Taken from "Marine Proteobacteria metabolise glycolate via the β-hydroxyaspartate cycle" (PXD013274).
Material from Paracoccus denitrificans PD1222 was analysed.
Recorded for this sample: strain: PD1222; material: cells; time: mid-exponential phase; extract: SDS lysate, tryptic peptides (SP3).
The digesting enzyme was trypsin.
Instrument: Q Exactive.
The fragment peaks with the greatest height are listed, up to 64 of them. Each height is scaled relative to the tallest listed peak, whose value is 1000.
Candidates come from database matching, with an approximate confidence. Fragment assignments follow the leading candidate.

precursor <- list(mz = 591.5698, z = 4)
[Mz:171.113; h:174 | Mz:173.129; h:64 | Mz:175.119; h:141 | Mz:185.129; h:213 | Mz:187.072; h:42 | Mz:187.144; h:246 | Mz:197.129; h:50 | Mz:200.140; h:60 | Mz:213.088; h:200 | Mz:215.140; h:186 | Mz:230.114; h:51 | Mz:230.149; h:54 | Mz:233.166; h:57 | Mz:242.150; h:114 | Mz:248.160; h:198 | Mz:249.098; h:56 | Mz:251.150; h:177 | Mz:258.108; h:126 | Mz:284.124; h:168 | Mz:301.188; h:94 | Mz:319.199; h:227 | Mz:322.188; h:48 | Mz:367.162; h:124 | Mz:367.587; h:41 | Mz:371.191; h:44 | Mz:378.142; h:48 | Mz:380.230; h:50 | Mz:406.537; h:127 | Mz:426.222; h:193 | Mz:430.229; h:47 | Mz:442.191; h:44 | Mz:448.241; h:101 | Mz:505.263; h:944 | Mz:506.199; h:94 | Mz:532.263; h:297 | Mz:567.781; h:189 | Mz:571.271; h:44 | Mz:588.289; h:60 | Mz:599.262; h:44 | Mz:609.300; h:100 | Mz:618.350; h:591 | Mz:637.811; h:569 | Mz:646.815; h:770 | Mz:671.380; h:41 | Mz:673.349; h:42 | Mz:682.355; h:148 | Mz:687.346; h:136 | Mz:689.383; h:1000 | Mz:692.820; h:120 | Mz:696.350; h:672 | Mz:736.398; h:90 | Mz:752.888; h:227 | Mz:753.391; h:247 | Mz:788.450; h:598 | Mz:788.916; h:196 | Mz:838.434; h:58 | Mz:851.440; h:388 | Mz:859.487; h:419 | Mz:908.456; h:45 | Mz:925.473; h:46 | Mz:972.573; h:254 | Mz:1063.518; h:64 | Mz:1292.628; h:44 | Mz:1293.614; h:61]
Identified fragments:
y2 248.160
y3 319.199
y4 448.241
y5 505.263
y6 618.350
y7 689.383
y8 788.450
y9 859.487
y10 972.573
b2 200.140
b9 851.440
b9^2+ 426.222
b11 1063.518
b11^2+ 532.263
b12^2+ 567.781
b14 1292.628
b14^2+ 646.815
b15^2+ 696.350
b16^2+ 752.888
b22^3+ 682.355
y2-H2O 230.149
y3-H2O 301.188
y4-H2O 430.229
y7-H2O 671.380
b13-H2O^2+ 609.300
b14-H2O^2+ 637.811
b15-H2O^2+ 687.346
int. AV 171.113
int. LA 185.129
int. DA 187.072
int. TL-CO 187.144
int. TL-H2O 197.129
int. DP 213.088
int. TL 215.140
int. AGT 230.114
int. AVA 242.150
int. GEA 258.108
int. PDA 284.124
int. ALGE 371.191
int. PDATG 442.191
b16^2+ 13C 753.391
Interpretation: KAGHAGTLDPDATGVLAVALGEATK (99%)
Formula: C102H171N29O35
Monoisotopic mass: 2362.2492 Da
Share of listed intensity explained: 85%
Cleavages seen: 14 of 24
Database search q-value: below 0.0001
Organism: Paracoccus denitrificans
Neutral mass: 2362.250 Da